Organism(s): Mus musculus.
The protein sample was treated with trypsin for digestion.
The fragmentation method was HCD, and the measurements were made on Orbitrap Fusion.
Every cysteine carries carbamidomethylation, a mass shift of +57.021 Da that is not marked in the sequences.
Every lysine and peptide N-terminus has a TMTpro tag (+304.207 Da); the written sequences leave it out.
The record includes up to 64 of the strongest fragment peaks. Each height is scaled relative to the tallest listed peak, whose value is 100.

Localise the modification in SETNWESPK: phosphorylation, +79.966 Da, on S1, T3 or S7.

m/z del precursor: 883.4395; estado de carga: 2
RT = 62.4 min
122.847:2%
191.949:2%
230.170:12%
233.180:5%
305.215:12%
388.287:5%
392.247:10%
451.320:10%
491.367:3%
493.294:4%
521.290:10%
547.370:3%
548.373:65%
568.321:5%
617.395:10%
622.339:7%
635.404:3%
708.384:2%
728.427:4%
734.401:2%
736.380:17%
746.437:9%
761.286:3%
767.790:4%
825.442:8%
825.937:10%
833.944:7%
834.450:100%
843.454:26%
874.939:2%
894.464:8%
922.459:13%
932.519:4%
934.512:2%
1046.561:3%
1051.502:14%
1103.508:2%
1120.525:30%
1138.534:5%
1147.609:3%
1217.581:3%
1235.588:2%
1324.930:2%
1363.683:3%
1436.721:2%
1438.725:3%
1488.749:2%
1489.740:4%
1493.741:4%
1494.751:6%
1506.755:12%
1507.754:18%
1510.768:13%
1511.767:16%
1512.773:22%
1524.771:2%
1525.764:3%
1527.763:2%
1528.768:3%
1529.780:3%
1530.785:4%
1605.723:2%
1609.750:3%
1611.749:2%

The answer is S7, corresponding to SETNWES[+79.9663]PK. b4+ at 736.380, b5+ at 922.459 and b6+ at 1051.502 can be explained by S7 but not by T3. The modification must be on S7, not on S1, to fit b4+ at 736.380, b5+ at 922.459 and b6+ at 1051.502.

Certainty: secure, 99%
Peak identities: 305.215 whole tag; 392.247 b1+; 451.320 y1+; 493.294 a2+; 521.290 b2+; 548.373 y2+; 617.395 y3-H3PO4+; 622.339 b3+; 708.384 a4+; 736.380 b4+; 746.437 y4-H3PO4+; 834.450 prec-H3PO4++; 894.464 a5+; 922.459 b5+; 932.519 y5-H3PO4+; 1046.561 y6-H3PO4+; 1051.502 b6+; 1120.525 b7-H3PO4+; 1147.609 y7-H3PO4+; 1217.581 b8-H3PO4+